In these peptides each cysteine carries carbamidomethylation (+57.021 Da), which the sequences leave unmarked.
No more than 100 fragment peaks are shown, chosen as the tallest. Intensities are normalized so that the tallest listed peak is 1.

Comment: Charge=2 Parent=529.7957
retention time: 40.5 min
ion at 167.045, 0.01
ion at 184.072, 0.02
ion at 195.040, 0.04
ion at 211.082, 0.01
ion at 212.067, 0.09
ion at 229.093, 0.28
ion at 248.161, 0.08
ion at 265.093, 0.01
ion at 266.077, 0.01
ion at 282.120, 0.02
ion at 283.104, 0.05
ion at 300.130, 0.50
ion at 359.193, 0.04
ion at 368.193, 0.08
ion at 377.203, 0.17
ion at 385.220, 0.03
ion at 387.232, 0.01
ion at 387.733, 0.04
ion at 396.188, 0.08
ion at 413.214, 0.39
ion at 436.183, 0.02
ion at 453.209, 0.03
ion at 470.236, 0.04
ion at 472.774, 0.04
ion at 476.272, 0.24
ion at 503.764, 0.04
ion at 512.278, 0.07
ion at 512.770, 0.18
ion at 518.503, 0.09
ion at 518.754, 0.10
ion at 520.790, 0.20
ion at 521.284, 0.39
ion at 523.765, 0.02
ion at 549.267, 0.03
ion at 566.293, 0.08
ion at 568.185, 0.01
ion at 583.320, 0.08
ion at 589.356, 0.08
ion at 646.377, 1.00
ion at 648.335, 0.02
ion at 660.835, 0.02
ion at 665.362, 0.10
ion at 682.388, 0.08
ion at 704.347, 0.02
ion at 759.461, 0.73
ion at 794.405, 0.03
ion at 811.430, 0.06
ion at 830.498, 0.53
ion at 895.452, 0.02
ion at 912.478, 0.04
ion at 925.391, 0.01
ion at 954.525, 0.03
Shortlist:
1) NNALGLVETK - 99%
PTMs: none; Monoisotopic mass: 1057.5768 Da; Mass error: +0.1 ppm; Share of listed intensity explained: 86%; Precursor neutral mass: 1057.577 Da; Order taken from the database: none
Peak identities: b2-H2O (211.082); b2-NH3 (212.067); b2 (229.093); y2 (248.161); b3-H2O (282.120); b3-NH3 (283.104); b3 (300.130); y3-H2O (359.193); y3 (377.203); a4 (385.220); b4-NH3 (396.188); b4 (413.214); b5-NH3 (453.209); b5 (470.236); y9++ (472.774); y4 (476.272); p-H2O++ (520.790); p-NH3++ (521.284); b6-NH3 (566.293); b6 (583.320); y5 (589.356); y6 (646.377); b7-NH3 (665.362); b7 (682.388); y7 (759.461); b8-NH3 (794.405); b8 (811.430); y8 (830.498); b9-NH3 (895.452); b9 (912.478)

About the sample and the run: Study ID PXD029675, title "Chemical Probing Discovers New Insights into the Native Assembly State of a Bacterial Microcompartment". The sample was obtained from Salmonella enterica subsp. enterica serovar Typhimurium str. LT2. Sample details: strain: LT2; treatment: DSSO cross-linker. Cleavage enzyme: trypsin. MS/MS on Orbitrap Fusion Lumos, fragmentation by CID.